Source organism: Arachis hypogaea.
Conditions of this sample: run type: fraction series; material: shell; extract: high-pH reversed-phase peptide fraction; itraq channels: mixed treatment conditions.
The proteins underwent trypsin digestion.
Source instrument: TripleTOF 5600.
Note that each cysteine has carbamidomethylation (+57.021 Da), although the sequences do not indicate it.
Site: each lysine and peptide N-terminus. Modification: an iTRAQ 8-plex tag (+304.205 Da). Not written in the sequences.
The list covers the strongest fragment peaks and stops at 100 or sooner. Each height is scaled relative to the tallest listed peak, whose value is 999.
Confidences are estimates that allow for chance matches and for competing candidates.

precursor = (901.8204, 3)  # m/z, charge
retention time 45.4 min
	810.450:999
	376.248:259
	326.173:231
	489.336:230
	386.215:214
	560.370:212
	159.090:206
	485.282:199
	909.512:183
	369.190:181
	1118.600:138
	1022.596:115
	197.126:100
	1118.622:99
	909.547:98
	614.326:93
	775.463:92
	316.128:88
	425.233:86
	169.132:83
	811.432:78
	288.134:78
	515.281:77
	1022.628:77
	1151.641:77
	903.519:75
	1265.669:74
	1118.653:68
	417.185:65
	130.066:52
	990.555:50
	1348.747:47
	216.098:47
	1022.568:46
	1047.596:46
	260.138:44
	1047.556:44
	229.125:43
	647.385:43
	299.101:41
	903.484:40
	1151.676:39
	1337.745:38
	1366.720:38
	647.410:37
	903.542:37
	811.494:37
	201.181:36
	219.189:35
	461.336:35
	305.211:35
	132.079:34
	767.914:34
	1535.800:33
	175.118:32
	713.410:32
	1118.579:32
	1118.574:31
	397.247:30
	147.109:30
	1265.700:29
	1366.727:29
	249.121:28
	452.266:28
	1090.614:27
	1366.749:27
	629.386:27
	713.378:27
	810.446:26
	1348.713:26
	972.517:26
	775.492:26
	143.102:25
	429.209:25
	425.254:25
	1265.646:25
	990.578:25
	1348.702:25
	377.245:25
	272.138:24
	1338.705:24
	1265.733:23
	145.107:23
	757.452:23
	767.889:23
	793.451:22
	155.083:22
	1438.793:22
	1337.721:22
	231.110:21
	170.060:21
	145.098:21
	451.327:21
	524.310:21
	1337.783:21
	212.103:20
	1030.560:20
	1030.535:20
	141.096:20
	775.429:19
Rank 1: AIASQQSGAFTWEIVPVEVPGGR (99%)
Calculated monoisotopic mass: 2702.4335 Da
Mass error: +2.2 ppm
Matched intensity: 51%
Cleavages seen: 19 of 22
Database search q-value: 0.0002
Source protein: Acetoacetyl-coenzyme A thiolase (ACAT, A0A0R4UZT6)
Measured neutral mass: 2702.439 Da
Stretches of unproven order: P16-V17, P20-G22
Annotated peaks: 175.118 y1, 386.215 y4, 485.282 y5, 614.326 y6, 810.446 y8, 909.512 y9, 1022.596 y10, 1151.641 y11, 1337.721 y12, 376.248 b1, 489.336 b2, 560.370 b3, 647.410 b4, 775.463 b5, 903.519 b6, 990.555 b7, 1047.556 b8, 1118.600 b9, 1265.669 b10, 1366.727 b11, 272.138 y3-NH3, 369.190 y4-NH3, 629.386 b4-H2O, 757.452 b5-H2O, 1030.535 b8-NH3, 1348.713 b11-H2O, 1535.800 b12-NH3, 461.336 a2, 1090.614 a9, 155.083 internal PG, 212.103 internal PGG, 216.098 internal SQ, 231.110 internal FT-H2O, 249.121 internal FT, 260.138 internal TW-CO, 288.134 internal TW, 316.128 internal WE, 326.173 internal PVE, 159.090 immonium W, 305.211 cleaved tag